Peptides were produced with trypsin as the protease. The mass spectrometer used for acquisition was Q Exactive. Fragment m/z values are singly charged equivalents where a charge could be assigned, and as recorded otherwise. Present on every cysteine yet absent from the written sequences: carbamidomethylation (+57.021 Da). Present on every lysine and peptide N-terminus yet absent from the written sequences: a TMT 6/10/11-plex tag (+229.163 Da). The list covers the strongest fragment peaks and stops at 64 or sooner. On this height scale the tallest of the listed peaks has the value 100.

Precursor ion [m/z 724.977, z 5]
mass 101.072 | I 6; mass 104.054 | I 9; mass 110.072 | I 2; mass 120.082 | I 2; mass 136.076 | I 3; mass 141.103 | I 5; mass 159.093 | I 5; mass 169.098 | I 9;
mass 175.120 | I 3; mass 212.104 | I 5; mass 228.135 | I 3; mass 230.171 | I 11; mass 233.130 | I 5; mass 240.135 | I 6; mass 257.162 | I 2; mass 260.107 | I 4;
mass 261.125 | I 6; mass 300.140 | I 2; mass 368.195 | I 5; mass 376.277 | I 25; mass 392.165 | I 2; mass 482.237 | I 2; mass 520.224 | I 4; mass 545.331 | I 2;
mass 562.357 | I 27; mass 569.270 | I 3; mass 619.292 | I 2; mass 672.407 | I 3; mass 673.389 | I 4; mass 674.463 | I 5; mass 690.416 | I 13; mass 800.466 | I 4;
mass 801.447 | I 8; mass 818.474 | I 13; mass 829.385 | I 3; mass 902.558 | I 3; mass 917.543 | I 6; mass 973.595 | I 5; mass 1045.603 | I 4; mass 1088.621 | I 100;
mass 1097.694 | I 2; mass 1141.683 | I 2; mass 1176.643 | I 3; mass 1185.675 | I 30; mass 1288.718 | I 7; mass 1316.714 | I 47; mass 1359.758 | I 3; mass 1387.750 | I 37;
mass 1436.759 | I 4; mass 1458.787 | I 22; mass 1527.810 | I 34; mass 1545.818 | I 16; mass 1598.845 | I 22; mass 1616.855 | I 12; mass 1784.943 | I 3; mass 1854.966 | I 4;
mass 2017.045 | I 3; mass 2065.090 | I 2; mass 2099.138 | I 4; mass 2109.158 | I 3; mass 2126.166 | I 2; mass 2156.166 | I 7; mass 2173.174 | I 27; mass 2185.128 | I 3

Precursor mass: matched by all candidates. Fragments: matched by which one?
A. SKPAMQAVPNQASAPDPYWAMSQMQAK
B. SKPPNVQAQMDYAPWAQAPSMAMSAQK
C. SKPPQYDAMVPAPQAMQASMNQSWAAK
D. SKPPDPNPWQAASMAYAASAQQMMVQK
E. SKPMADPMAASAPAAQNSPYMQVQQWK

E: SKPMADPMAASAPAAQNSPYMQVQQWK. Match counts for b and y ions: 3 for A, 2 for B, 3 for C, 2 for D and 20 for E.

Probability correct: 0.99
Ion assignments: {"y1": 376.277, "y2": 562.357, "y3": 690.416, "y4": 818.474, "y5": 917.543, "y6": 1045.603, "y7": 1176.643, "y9": 1436.759, "b2": 674.463, "b4": 902.558, "b5": 973.595, "b6": 1088.621, "b7": 1185.675, "b8": 1316.714, "b9": 1387.750, "b10": 1458.787, "b11": 1545.818, "b12": 1616.855, "b14": 1784.943, "b18": 2185.128, "y2-17": 545.331, "y3-18": 672.407, "y3-17": 673.389, "y4-18": 800.466, "y4-17": 801.447, "b11-18": 1527.810, "b12-18": 1598.845, "a8": 1288.718, "a9": 1359.758, "AP-28 internal": 141.103, "AP internal": 169.098, "QV internal": 228.135, "PY-28 internal": 233.130, "APA internal": 240.135, "MQ internal": 260.107, "PY internal": 261.125, "PMA internal": 300.140, "PAAQ internal": 368.195, "PYM internal": 392.165, "PAAQN internal": 482.237, "PYMQ internal": 520.224, "PAAQNS internal": 569.270, "PYMQV internal": 619.292, "imm. Q": 101.072, "imm. M": 104.054, "imm. Y": 136.076, "imm. W": 159.093, "cleaved tag": 230.171}